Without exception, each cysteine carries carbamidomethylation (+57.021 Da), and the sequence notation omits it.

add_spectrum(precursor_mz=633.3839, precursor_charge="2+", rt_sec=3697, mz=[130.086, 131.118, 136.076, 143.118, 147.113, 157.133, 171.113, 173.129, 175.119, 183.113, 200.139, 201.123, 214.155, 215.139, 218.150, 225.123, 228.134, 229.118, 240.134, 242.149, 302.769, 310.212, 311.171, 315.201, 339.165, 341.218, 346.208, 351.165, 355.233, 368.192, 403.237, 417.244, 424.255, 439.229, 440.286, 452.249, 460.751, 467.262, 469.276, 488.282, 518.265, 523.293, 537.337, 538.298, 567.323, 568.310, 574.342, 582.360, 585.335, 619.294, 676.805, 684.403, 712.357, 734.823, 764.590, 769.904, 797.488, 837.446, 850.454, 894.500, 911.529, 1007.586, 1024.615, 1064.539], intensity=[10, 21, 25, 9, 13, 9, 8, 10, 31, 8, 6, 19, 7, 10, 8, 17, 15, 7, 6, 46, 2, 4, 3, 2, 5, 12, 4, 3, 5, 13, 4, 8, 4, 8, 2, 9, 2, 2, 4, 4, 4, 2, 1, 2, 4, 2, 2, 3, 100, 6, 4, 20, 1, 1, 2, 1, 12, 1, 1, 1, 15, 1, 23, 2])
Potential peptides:
  LQLNLVPAAQAK (prob. 0.99)
Calculated monoisotopic mass: 1264.7503 Da
Precursor mass error: +2.3 ppm
Backbone bonds with an ion: 10 of 11
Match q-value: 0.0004
Neutral mass: 1264.753 Da
What each peak is:
147.11: y1+
218.15: y2+
346.21: y3+
417.24: y4+
488.28: y5+
585.34: y6+
684.40: y7+
797.49: y8+
911.53: y9+
1024.62: y10+
242.15: b2+
355.23: b3+
469.28: b4+
582.36: b5+
130.09: y1-NH3+
200.14: y2-H2O+
201.12: y2-NH3+
568.31: y6-NH3+
894.50: y9-NH3+
1007.59: y10-NH3+
225.12: b2-NH3+
452.25: b4-NH3+
214.16: a2+
228.13: int. LN
240.13: int. PAA
310.21: int. LVP
341.22: int. LNL
368.19: int. PAAQ
424.26: int. NLVP
439.23: int. PAAQA
440.29: int. LNLV

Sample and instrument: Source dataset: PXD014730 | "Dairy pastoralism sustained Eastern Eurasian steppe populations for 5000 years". Experimental condition: organism: Homo sapiens (ancient); material: dental calculus; extract: demineralized, SP3 protein extraction. Enzyme: trypsin. Which instrument? Q Exactive.